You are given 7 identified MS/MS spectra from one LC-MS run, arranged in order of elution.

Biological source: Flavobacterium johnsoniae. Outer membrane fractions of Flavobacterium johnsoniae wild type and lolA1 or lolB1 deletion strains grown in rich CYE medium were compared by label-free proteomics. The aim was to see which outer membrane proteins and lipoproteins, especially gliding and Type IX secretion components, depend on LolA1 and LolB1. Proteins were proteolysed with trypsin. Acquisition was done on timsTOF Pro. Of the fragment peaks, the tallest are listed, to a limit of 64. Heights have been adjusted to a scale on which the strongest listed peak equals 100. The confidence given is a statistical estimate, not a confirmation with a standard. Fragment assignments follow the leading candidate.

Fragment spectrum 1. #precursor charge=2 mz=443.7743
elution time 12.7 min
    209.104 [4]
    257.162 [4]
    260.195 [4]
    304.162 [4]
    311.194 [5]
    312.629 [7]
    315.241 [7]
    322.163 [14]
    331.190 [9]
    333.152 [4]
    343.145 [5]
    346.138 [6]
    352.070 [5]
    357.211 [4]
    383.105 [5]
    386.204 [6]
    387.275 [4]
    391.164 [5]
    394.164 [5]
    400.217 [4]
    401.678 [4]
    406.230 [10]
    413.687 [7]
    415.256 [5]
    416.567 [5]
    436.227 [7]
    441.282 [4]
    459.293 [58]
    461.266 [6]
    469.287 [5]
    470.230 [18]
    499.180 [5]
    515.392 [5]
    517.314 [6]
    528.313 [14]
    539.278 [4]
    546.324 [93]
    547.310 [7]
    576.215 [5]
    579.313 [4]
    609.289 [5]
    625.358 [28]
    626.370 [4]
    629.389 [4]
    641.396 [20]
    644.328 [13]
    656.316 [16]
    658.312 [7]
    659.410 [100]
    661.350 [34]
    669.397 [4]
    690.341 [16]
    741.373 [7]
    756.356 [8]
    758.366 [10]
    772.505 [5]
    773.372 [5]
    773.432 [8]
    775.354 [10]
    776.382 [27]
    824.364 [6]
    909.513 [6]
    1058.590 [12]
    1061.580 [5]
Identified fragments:
y6+	659.410
y5+	546.324
y4+	459.293
y6-H2O+	641.396
y5-H2O+	528.313
y8++	415.256
internal SPSK	400.217
y4-H2O+	441.282
Shortlist:
1. GGILSPSKK	0.99
Modified residues: none
Theoretical neutral mass: 885.5284 Da
Precursor mass error: +6.4 ppm
Protein: DUF4272 domain-containing protein (Fjoh_4073, A5FCI8)
Measured neutral mass: 885.534 Da
Order taken from the database: G2-I3, P6-K9

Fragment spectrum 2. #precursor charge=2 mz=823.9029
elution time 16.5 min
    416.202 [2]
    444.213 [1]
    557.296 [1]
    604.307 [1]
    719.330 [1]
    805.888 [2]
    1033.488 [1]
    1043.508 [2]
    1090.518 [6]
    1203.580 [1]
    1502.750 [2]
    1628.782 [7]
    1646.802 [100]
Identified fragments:
precursor+	1646.802
y11+	1090.518
b11+	1043.508
y15+	1502.750
y7+	719.330
y10+	1033.488
b5+	444.213
y6+	604.307
b6+	557.296
y12+	1203.580
Shortlist:
1. GSGLEIGKDADNGGQTK	0.90
Modified residues: none
Theoretical neutral mass: 1645.7907 Da
Precursor mass error: +0.3 ppm
Protein: sucrose-phosphate synthase (Fjoh_3967, A5FCT9)
Measured neutral mass: 1645.791 Da
Order taken from the database: G1-S2, G3-E5, K8-A10, N12-K17

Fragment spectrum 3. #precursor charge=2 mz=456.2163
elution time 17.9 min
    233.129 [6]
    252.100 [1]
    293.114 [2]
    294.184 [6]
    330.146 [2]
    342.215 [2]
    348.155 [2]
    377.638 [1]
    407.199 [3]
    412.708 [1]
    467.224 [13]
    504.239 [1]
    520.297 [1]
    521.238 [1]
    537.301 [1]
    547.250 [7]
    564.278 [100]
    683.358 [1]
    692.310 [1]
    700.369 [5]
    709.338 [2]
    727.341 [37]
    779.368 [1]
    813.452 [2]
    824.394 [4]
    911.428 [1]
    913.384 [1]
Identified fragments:
y4+	564.278
y3+	467.224
y4-NH3+	547.250
y6+	824.394
b3-H2O+	330.146
b3+	348.155
internal EY	293.114
precursor+	911.428
y6++	412.708
Shortlist:
1. SLM(+15.99)PEYR	0.85
Modified residues: oxidation on M3
Theoretical neutral mass: 910.4219 Da
Precursor mass error: -4.2 ppm
Protein: Glycosyl transferase family 1 (BKM63_02470, A0A1J7BWS0)
Measured neutral mass: 910.418 Da
Order taken from the database: L2-M3, E5-R7

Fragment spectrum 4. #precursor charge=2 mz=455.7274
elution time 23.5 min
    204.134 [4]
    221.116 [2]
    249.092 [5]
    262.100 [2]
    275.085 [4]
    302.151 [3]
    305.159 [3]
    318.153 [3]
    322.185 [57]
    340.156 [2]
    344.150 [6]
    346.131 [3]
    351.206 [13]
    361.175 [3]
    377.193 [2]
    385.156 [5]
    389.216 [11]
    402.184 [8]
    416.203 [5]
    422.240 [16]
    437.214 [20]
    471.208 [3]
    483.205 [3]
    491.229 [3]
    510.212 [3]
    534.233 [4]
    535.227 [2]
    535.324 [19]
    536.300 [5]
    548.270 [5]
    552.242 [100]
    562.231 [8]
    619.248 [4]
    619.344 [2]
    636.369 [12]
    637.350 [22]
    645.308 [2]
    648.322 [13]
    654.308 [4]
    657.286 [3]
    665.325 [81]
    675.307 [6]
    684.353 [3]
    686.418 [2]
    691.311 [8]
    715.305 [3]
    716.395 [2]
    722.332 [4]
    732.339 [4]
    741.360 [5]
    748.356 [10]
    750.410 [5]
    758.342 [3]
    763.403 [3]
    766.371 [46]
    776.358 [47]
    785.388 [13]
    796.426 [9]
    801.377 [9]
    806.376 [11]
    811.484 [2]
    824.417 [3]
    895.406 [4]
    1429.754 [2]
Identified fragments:
y5+	535.324
y4+	422.240
y3+	351.206
y6+	636.369
b2+	275.085
y2+	204.134
b4-H2O+	471.208
y6-NH3+	619.344
Shortlist:
1. NC(+57.02)TLAFGK	0.90
Modified residues: carbamidomethylation on C2
Theoretical neutral mass: 909.4378 Da
Precursor mass error: +2.6 ppm
Measured neutral mass: 909.440 Da
Order taken from the database: N1-C2, G7-K8

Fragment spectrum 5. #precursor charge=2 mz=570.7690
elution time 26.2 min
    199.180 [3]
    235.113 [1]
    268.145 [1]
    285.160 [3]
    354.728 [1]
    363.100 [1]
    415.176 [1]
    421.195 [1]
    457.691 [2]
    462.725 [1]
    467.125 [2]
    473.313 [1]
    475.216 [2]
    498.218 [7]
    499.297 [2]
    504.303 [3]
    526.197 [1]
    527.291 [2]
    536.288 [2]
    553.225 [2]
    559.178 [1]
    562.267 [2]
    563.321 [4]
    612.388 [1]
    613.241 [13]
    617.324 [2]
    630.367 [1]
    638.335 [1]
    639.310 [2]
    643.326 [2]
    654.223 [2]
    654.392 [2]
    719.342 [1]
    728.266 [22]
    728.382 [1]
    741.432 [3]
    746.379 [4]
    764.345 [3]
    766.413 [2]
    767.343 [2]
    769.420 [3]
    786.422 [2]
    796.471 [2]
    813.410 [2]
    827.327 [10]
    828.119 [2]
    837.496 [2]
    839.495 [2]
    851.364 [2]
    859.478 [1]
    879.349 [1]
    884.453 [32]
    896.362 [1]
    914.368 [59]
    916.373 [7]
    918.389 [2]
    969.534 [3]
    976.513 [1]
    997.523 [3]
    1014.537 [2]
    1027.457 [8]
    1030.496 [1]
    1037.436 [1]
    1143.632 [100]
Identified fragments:
y7+	914.368
y5+	728.266
y4+	613.241
y6+	827.327
y8+	1027.457
y3+	498.218
a2+	199.180
y7++	457.691
b6+	643.326
precursor-NH3++	562.267
y7-H2O+	896.362
Shortlist:
1. ILSVDDC(+57.02)YR	0.99
Modified residues: carbamidomethylation on C7
Theoretical neutral mass: 1139.5281 Da
Precursor mass error: -4.1 ppm
Measured neutral mass: 1139.523 Da
Order taken from the database: C7-R9

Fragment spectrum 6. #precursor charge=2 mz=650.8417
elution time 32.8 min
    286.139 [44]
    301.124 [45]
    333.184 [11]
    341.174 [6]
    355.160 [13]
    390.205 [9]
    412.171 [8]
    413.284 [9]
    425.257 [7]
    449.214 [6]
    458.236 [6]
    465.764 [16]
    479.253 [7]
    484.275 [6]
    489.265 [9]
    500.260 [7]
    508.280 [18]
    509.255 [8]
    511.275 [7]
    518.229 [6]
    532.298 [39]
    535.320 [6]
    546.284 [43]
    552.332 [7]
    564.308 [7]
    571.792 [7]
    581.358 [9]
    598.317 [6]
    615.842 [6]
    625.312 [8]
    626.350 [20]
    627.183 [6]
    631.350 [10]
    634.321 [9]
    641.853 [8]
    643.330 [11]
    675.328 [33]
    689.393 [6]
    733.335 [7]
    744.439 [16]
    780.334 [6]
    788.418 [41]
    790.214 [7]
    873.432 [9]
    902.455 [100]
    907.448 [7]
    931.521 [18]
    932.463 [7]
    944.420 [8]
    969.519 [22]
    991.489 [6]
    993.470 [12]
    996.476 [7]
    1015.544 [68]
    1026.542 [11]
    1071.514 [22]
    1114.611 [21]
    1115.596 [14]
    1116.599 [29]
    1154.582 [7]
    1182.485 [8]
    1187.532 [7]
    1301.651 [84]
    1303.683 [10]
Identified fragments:
y9+	902.455
y10+	1015.544
b3+	286.139
y6+	546.284
y8+	788.418
y7+	675.328
y11+	1114.611
b6+	626.350
y10++	508.280
y4+	390.205
y5+	489.265
b12+	1154.582
Shortlist:
1. GEVINLEGVGADK	0.99
Modified residues: none
Theoretical neutral mass: 1299.6670 Da
Precursor mass error: +1.4 ppm
Measured neutral mass: 1299.669 Da
Order taken from the database: G1-E2, G10-D12

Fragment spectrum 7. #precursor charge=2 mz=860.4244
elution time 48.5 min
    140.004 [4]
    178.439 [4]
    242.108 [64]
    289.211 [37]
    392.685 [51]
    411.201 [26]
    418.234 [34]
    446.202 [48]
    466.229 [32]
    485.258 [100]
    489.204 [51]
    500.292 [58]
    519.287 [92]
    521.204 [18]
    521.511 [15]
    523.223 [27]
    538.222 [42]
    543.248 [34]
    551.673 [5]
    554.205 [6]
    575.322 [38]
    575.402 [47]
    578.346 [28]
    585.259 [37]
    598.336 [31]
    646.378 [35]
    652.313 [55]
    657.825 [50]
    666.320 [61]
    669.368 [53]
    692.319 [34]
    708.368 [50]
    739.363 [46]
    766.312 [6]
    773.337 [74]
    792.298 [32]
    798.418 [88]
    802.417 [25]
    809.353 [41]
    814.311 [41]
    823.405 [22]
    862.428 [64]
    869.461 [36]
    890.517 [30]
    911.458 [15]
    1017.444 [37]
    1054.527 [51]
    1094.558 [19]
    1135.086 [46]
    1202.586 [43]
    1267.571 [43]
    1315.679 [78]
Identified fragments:
b4+	519.287
y6+	798.418
b5+	666.320
y5+	669.368
y9+	1054.527
y11++	657.825
y12++	739.363
b11-H2O+	1267.571
y7+	869.461
y4+	598.336
Shortlist:
1. EIYLM(+15.99)NAAEAYFLR	0.99
Modified residues: oxidation on M5
Theoretical neutral mass: 1718.8338 Da
Precursor mass error: +0.3 ppm
Protein: Susd and RagB outer membrane lipoprotein (SAMN05444388_10227, A0A1M5IBB6)
Measured neutral mass: 1718.834 Da
Order taken from the database: E1-I2, N6-A7, Y11-R14